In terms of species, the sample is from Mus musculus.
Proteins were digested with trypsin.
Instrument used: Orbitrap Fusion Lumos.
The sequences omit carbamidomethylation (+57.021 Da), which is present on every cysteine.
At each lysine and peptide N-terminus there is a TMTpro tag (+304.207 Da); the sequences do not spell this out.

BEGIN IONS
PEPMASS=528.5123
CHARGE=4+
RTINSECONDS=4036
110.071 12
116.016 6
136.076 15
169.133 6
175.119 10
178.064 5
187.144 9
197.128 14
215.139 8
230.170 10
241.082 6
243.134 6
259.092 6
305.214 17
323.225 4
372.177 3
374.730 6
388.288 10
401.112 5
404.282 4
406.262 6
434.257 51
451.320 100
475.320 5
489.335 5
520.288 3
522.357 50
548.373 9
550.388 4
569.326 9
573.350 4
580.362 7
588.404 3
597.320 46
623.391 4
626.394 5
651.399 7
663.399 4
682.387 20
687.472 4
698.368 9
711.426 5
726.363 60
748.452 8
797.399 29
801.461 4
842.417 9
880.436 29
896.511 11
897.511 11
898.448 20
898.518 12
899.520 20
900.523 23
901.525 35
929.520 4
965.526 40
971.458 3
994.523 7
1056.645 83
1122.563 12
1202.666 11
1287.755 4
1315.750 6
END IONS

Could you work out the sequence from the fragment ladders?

Neutral mass 2110.020 Da (precursor m/z 528.5123, 4+).

The y ions, taken from the C-terminus, build up from water plus a proton (19.018):
y1 451.320: +432.302 = K(+304.21)
y2 522.357: +71.037 = A
y3 682.387: +160.030 = C(+57.02)
y4 842.417: +160.030 = C(+57.02)
y5 971.458: +129.041 = E
Remainder from the last y ion to MH+: 1139.57 = an unassigned stretch

The b series goes from the N-terminus, and its starting value is a proton (1.007):
b1 434.257: +433.250 = E with the terminal +304.21
b2 597.320: +163.063 = Y
b3 726.363: +129.043 = E
b4 797.399: +71.036 = A
b5 898.448: +101.049 = T

Given the precursor mass, the b ion at 898.448 and the y ion at 971.458 break bonds that are 242.13 apart: a gap that fits E + L/I (order open)

Putting the steps together: EYEAT[242.13 Da]ECCAK. This is not a full sequence.

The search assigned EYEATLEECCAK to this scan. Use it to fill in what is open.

Gap 242.13 -> LE (242.127)
Peptide mass: 2110.021 Da (calculated).

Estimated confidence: almost certain, 99%
Annotation:
451.32	y1 +K
522.36	y2 +A
682.39	y3 +C
842.42	y4 +C
971.46	y5 +E
434.26	b1 +E
597.32	b2 +Y
726.36	b3 +E
797.40	b4 +A
898.45	b5 +T
880.44	b5-H2O
1122.56	b7-H2O
406.26	a1
569.33	a2
698.37	a3
187.14	int TL-CO
197.13	int TL-H2O
215.14	int TL
241.08	int EE-H2O
243.13	int LE
259.09	int EE
372.18	int LEE
136.08	imm. Y
305.21	tag ion